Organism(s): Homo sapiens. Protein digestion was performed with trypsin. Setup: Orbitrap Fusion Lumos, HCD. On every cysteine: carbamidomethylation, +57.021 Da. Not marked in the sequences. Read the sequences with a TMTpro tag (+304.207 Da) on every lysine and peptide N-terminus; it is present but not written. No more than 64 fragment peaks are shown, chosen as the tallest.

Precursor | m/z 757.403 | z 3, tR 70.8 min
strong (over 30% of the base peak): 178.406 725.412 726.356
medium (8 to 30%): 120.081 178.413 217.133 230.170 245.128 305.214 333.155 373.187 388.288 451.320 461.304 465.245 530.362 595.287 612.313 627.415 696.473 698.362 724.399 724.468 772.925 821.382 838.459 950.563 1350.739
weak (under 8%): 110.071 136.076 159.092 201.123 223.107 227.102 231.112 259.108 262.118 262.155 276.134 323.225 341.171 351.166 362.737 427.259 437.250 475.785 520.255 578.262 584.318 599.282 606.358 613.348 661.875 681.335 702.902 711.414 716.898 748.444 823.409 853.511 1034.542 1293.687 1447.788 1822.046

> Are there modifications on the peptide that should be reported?
No reportable modification.

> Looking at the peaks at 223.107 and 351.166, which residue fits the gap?
Observed difference: 128.059. Matching residue: glutamine (Q). Residue mass: 128.059.

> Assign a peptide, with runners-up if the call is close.
CFNPPPKPEPFQFG
Estimated probability: 99%

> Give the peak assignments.
223.107: y2; 351.166: y3; 595.287: y5; 821.382: y7; 1350.739: y9; 1447.788: y10; 724.399: y10(2+); 772.925: y11(2+); 465.245: b1; 612.313: b2; 726.356: b3; 823.409: b4; 725.412: b7(2+); 838.459: b9(2+); 333.155: y3-H2O; 578.262: y5-NH3; 716.898: b7-NH3(2+); 437.250: a1; 584.318: a2; 698.362: a3; 217.133: int. PF-CO; 227.102: int. PE; 245.128: int. PF; 262.118: int. FN; 276.134: int. FQ; 373.187: int. PFQ; 520.255: int. PFQF; 530.362: int. PK; 599.282: int. PEPFQ; 627.415: int. PPK; 724.468: int. PPPK; 853.511: int. PPKPE; 950.563: int. PPPKPE; 120.081: immonium F; 305.214: cleaved tag